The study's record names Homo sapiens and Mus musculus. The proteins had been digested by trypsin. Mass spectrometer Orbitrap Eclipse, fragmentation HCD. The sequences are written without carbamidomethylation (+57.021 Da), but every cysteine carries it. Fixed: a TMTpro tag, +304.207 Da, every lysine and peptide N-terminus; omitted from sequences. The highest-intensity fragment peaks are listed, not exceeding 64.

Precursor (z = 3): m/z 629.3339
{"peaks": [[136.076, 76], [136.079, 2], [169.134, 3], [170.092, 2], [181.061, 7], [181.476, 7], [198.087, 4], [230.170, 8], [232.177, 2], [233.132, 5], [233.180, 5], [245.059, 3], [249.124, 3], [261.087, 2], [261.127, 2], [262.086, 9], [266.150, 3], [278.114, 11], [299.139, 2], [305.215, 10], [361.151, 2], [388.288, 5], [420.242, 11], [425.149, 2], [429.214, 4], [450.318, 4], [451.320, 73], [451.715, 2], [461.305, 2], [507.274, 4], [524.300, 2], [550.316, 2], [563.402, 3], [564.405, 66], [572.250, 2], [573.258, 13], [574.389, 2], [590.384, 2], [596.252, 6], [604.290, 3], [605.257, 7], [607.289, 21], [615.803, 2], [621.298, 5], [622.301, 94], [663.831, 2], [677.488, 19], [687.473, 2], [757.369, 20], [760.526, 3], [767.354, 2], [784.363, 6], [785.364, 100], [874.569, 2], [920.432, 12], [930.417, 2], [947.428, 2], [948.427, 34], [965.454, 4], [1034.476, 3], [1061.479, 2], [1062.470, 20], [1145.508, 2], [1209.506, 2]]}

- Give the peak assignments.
  - y1 +K, 451.320
- y2 +L, 564.405
- y3 +L, 677.488
- b1 +D, 420.242
- b2 +S, 507.274
- b3 +D, 622.301
- b4 +Y, 785.364
- b5 +Y, 948.427
- b6 +N, 1062.470
- b7 +M[Oxidation], 1209.506
- y4-CH4SO, 760.526
- y5-CH4SO, 874.569
- b3-H2O, 604.290
- b4-H2O, 767.354
- b5-H2O, 930.417
- b7-CH4SO, 1145.508
- a4, 757.369
- a5, 920.432
- a6, 1034.476
- int. M[Oxidation]L-CO, 233.132
- int. M[Oxidation]L, 261.127
- int. NM[Oxidation], 262.086
- int. YN, 278.114
- int. YNM[Oxidation], 425.149
- imm(Y), 136.076
- tag ion, 305.215

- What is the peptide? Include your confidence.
  1. DSDYYNM[Oxidation]LLK [very strong, 99%]

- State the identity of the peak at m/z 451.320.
  The peak at m/z 451.320 is y1: the last residue (K), charge 1+.

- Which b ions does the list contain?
  b1, b2, b3, b4, b5, b6 and b7.